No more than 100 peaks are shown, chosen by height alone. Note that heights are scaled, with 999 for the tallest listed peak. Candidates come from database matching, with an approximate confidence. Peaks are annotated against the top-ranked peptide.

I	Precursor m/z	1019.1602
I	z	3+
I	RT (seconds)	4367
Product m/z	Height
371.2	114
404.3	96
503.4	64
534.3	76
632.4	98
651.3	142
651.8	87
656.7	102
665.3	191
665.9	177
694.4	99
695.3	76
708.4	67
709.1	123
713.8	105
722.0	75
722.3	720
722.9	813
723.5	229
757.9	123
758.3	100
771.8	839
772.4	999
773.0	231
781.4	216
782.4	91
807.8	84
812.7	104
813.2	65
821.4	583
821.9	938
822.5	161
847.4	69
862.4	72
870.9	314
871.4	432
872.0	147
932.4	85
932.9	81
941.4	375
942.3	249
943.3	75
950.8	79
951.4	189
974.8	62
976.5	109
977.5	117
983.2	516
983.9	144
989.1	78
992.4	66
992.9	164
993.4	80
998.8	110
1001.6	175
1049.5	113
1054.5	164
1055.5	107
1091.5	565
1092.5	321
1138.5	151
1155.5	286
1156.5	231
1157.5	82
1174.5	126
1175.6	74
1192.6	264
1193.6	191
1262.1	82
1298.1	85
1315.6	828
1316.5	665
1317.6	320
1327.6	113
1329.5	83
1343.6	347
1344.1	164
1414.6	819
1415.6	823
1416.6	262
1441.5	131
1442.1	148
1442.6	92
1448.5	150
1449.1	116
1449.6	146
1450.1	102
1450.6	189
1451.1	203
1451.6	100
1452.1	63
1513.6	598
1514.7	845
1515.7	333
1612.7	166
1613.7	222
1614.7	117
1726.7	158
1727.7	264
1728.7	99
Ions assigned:
371.2,y(3)+ +PVR
534.3,y(4)+ +Y
694.4,y(5)+ +C(cam)
781.4,y(6)+ +S
941.4,y(7)+ +C(cam)
1054.5,y(8)+ +L
1155.5,y(9)+ +T
1315.6,y(10)+ +C(cam)
1414.6,y(11)+ +V
1513.6,y(12)+ +V
1612.7,y(13)+ +V
1726.7,y(14)+ +N
932.4,y(15)++ +H
983.2,y(16)++ +T
404.3,b(1)+ +(tmtpro)-V
503.4,b(2)+ +V
632.4,b(3)+ +E
847.4,b(5)+ +NT
976.5,b(6)+ +E
1091.5,b(7)+ +D
1192.6,b(8)+ +T
1329.5,b(9)+ +H
665.3,b(9)++
722.3,b(10)++ +N
772.4,b(11)++ +V
821.4,b(12)++ +V
871.4,b(13)++ +V
950.8,b(14)++ +C(cam)
1001.6,b(15)++ +T
1262.1,b(19)++
1343.6,b(20)++ +Y
1441.5,b(22)++ +PV
992.4,b(15)-H2O++
1138.5,y(9)-NH3+ or b(17)++
782.4,y(6)+ M+1
942.3,y(7)+ M+1
1055.5,y(8)+ M+1
1092.5,b(7)+ M+1
1156.5,y(9)+ M+1
1193.6,b(8)+ M+1
1316.5,y(10)+ M+1
1415.6,y(11)+ M+1
Peptide: (tmtpro)-VVENTEDTHNVVVC(cam)TLC(cam)SC(cam)YPVR [99%]
Chemical formula: C122[13C]7H208N34[15N]2O43S3
Precursor error: +1.8 ppm
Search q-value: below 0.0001
Neutral mass: 3054.459 Da

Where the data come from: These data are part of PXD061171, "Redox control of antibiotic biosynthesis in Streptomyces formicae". The sample material stems from Streptomyces formicae. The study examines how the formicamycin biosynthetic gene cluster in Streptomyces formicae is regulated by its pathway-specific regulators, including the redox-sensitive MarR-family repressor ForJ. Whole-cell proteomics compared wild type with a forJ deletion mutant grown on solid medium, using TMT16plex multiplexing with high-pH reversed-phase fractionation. Sample conditions: material: whole-cell biomass; medium: SFM agar; time: 5 days growth. Enzymatic digestion was performed using trypsin. Acquired on Orbitrap Eclipse with CID. Low-resolution MS/MS; allow 0.5 m/z on fragment masses.